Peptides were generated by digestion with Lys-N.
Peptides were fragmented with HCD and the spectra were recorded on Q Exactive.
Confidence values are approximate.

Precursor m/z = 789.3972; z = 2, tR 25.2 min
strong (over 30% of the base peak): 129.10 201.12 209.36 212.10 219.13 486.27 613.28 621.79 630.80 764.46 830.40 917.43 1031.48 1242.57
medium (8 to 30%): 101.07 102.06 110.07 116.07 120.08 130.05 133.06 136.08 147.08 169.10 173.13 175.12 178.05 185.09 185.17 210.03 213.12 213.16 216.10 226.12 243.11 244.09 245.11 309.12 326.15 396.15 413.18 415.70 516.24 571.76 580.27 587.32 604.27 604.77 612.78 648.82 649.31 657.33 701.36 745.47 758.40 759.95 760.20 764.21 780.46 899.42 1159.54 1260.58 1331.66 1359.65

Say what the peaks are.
{"y(2)": 219.13, "b(4)": 486.27, "b(5)": 587.32, "b(6)": 701.36, "b(7)": 830.40, "b(7)++": 415.70, "b(8)": 917.43, "b(9)": 1031.48, "b(9)++": 516.24, "b(10)": 1159.54, "b(10)++": 580.27, "b(11)": 1260.58, "b(11)++": 630.80, "b(12)": 1359.65, "y(2)-H2O": 201.12, "b(8)-H2O": 899.42, "b(10)-NH3++": 571.76, "b(11)-H2O": 1242.57, "b(11)-H2O++": 621.79, "a(12)": 1331.66, "internal VL-CO": 185.17, "internal VL": 213.16, "internal TN": 216.10, "internal NQ": 243.11, "internal NE": 244.09, "immonium Q": 101.07, "immonium E": 102.06}

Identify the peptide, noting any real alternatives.
RETVTNESNQTVLS
P(correct): 99%

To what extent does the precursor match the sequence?
The mass error is +6.7 ppm, as the calculated m/z is 789.3919.

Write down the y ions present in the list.
y2.